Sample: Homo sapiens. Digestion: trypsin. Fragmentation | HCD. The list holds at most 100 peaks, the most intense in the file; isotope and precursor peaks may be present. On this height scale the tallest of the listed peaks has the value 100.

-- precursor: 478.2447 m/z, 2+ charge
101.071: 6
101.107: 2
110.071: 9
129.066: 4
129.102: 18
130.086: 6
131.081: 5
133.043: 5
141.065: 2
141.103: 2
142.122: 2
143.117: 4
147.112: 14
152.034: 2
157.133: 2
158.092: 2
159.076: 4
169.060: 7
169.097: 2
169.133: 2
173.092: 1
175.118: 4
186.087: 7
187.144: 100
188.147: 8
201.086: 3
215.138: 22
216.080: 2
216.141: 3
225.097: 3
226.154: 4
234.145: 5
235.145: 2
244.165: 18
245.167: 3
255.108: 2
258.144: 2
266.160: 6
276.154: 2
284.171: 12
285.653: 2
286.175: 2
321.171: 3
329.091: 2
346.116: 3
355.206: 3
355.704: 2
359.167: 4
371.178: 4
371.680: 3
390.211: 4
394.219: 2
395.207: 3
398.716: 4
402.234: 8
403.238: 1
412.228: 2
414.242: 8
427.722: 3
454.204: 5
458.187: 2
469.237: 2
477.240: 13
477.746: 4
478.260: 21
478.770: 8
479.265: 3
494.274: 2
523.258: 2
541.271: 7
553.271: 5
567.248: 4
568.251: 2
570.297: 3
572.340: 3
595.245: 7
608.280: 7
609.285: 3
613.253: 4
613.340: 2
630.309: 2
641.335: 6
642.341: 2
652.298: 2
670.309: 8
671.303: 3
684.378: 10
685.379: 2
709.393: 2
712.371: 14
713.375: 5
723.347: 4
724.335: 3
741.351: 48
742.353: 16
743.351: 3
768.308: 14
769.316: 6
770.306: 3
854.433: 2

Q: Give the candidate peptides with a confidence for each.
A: TLAEEQHK, firm, 99%

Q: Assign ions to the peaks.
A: a2 = 187.144 | y6 = 741.351 | b2 = 215.138 | y1-18 = 129.102 | y6 M+1 = 742.353 | y1 = 147.112 | y2 = 284.171 | imm. H = 110.071 | y5 = 670.309 | a2 M+1 = 188.147 | y4 = 541.271 | imm. Q = 101.071 | y1-17 = 130.086 | y2-18 = 266.160 | y6^2+ = 371.178 | y6-18 = 723.347 | y3-17 = 395.207 | y7^2+ = 427.722 | b2 M+1 = 216.141 | y6 M+2 = 743.351 | AE internal = 201.086 | y6^2+ M+1 = 371.680 | y5-18 = 652.298 | y3-18 = 394.219 | imm. K = 101.107 | y7 = 854.433 | y4-18 = 523.258 | b3 = 286.175 | AEEQ internal = 458.187 | p-18^2+ = 469.237 | y3 = 412.228 | AE-28 internal = 173.092